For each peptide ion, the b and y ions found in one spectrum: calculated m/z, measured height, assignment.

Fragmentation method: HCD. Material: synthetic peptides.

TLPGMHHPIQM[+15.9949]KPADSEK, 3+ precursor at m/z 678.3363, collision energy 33
147.113 26 y1
215.139 45 b2
275.129 13 y5 2+
363.187 41 y3
630.319 20 y11 2+
646.304 84 y6
767.378 13 y13 2+
774.399 12 y7
861.409 17 y15 2+
909.935 100 y16 2+
1259.630 33 y11

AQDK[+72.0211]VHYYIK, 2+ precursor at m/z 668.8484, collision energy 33
147.113 79 y1
200.103 48 b2
260.197 30 y2
315.130 23 b3
423.260 39 y3
457.722 6 b7 2+
511.787 8 y7 2+
515.246 16 b4
539.254 4 b8 2+
569.301 22 y8 2+
586.324 54 y4
614.314 8 b5
633.330 5 y9 2+
723.382 73 y5
751.373 32 b6
822.451 42 y6
914.437 34 b7
1022.567 17 y7
1077.500 41 b8
1137.594 100 y8
1190.584 17 b9

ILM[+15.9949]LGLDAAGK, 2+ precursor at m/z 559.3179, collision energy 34
147.113 14 y1
204.134 24 y2
227.175 43 b2
275.171 23 y3
346.208 37 y4
374.211 40 b3
446.234 10 y9 2+
461.235 24 y5
502.776 7 y10 2+
544.316 3 b5
574.320 15 y6
631.341 100 y7
744.425 96 y8
891.460 62 y9
1004.544 14 y10

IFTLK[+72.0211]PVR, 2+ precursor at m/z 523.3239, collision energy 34
175.119 30 y1
261.160 15 b2
274.187 2 y2
286.182 3 y4 2+
338.207 2 b5 2+
342.724 3 y5 2+
362.207 6 b3
371.240 32 y3
393.248 2 y6 2+
571.356 33 y4
684.440 28 y5
785.488 100 y6
932.556 30 y7

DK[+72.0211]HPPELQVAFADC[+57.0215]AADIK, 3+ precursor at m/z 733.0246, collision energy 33
147.113 24 y1
260.197 27 y2
316.150 5 b2
324.161 14 b5 2+
375.224 17 y3
388.682 12 b6 2+
445.224 23 b7 2+
446.261 17 y4
453.209 23 b3
509.254 51 b8 2+
517.298 12 y5
558.788 19 b9 2+
594.306 9 b10 2+
667.841 50 b11 2+
776.357 53 b6
889.441 47 b7
1017.500 100 b8
1116.568 17 b9
1187.605 25 b10

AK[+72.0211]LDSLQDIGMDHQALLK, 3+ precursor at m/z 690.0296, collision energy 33
147.113 45 y1
187.144 8 y3 2+
260.197 24 y2
272.160 100 b2
373.281 10 y3
385.245 14 b3
412.735 2 y7 2+
444.318 9 y4
478.255 2 y8 2+
500.271 4 b4
506.766 7 y9 2+
557.293 5 b10 2+
563.308 10 y10 2+
572.377 9 y5
587.304 7 b5
620.821 4 y11 2+
684.851 5 y12 2+
700.388 3 b6
709.436 21 y6
741.393 9 y13 2+
784.909 10 y14 2+
824.462 14 y7
842.422 17 y15 2+
898.964 23 y16 2+
943.473 4 b8
955.503 6 y8
1012.524 94 y9
1125.609 28 y10
1240.635 41 y11
1368.694 13 y12

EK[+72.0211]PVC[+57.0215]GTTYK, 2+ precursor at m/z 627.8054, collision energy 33
147.113 33 y1
310.176 22 y2
330.166 100 b2
411.224 33 y3
427.219 10 b3
512.271 19 y4
569.293 66 y5